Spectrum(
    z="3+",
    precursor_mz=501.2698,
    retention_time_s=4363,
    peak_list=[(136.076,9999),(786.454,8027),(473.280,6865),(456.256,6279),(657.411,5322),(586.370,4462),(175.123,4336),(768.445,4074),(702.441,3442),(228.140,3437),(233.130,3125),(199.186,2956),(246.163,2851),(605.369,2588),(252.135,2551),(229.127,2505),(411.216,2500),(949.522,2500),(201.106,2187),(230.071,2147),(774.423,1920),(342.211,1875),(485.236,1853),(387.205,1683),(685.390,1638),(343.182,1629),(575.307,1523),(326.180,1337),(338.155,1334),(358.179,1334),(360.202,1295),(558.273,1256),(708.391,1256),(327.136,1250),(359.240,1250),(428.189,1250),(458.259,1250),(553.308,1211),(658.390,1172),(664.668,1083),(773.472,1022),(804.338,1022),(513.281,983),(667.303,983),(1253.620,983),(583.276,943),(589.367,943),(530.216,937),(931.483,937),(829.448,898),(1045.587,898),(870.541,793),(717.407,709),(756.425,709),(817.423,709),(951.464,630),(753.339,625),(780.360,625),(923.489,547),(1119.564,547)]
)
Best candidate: LLDNPYEALNIAR [99%]
Calculated mass: 1500.7936 Da | Mass error: -4.0 ppm | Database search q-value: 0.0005 | Protein: Uncharacterized protein (Cgl1805, Q8NPK7) | Position in protein: 63-75 | Protein's organism: Corynebacterium glutamicum | Stretches of unproven order: L1-P5, I11-A12
Marked peaks:
136.08,imm. Y
175.12,y1
229.13,y2-17
342.21,y3-17
359.24,y3
456.26,y4-17
473.28,y4
553.31,b5
586.37,y5
657.41,y6
768.45,y7-18
786.45,y7
931.48,y8-18
949.52,y8

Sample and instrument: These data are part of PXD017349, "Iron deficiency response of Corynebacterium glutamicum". Sample: Corynebacterium glutamicum ATCC 13032. The study examines how the soil bacterium Corynebacterium glutamicum adjusts its proteome to iron limitation during growth in glucose minimal medium. Wild-type cells were grown with regular (36 µM) or low (1 µM) iron in biological triplicates, with technical replicates, and harvested in late exponential phase. They were analysed by shotgun nanoLC-MS/MS and SWATH-MS quantification. Cells disrupted by bead beating; soluble proteins digested in solution with trypsin; ultrafiltered through a 10 kDa filter; nanoLC-MS/MS shotgun (DDA) and SWATH-MS on a TripleTOF 6600. The sample: strain: ATCC 13032; genotype: wild type; material: cells; medium: glucose minimal medium; time: late exponential phase; treatment: regular iron; dose: 36 µM iron. The protease used was trypsin. Mass spectrometer used: TripleTOF 6600.